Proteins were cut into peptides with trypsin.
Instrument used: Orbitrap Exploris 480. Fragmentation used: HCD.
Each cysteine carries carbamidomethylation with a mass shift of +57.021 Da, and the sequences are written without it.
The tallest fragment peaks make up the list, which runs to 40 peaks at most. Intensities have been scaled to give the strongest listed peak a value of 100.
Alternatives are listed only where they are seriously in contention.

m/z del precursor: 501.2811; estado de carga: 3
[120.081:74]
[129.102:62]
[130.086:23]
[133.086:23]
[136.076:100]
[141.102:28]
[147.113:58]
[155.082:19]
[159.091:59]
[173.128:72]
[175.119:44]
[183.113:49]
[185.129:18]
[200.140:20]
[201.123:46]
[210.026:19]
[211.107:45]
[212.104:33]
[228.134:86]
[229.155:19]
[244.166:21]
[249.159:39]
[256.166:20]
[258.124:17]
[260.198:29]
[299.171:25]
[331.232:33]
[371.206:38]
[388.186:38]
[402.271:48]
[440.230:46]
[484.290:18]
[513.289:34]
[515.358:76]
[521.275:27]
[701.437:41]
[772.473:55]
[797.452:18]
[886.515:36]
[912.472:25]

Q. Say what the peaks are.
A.
mz,ion
129.102,y1-H2O
130.086,y1-NH3
136.076,Imm-Y
147.113,y1
249.159,a2
371.206,y3
484.290,y4
513.289,y9^2
797.452,y7
912.472,y8

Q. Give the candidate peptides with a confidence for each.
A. LYSLLDAELLHSK - 98%

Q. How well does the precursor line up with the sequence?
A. Using the theoretical m/z of 501.2802, one obtains an error of +1.8 ppm.

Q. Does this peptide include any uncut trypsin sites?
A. It has none.

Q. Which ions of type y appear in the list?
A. y1, y3, y4, y7, y8 and y9.